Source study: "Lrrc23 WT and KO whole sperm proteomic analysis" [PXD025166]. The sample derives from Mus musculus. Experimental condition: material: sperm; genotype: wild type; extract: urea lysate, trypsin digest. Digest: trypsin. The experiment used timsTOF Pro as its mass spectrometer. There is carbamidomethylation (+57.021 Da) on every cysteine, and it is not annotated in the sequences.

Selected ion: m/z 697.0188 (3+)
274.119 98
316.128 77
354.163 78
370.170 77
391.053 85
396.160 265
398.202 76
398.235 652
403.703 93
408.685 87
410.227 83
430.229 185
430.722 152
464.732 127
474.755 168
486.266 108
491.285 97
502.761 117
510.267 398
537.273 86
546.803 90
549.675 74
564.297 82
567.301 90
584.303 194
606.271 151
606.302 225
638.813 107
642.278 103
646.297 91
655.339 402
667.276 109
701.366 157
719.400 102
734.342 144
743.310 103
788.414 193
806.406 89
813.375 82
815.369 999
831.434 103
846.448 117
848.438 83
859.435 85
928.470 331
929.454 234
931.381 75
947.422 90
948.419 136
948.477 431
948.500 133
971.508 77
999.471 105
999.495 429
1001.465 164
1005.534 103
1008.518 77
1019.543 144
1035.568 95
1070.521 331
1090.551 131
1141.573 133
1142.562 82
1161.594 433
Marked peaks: int(LC) 274.119, b4 396.160, y4 398.235, b9-H2O^2 430.229, b9-NH3^2 430.722, y9^2 464.732, b10^2 474.755, b11^2 510.267, b12-NH3^2 537.273, y6 584.303, b6 606.302, y7 655.339, b7-H2O 701.366, b8-H2O 788.414, b8 806.406, y8 815.369, b9-H2O 859.435, y9 928.470, b10 948.500, y10 999.495, b11 1019.543, y11 1070.521, b12 1090.551, y12 1141.573, b13 1161.594
ID: SHGNPLLSAAAAALCAGEPGPK, probability 99%
PTMs: only the fixed ones; Formula: C89H145N27O29S; Error: -3.7 ppm; Explained intensity: 60%; Backbone bonds with an ion: 11 of 21; Measured neutral mass: 2088.035 Da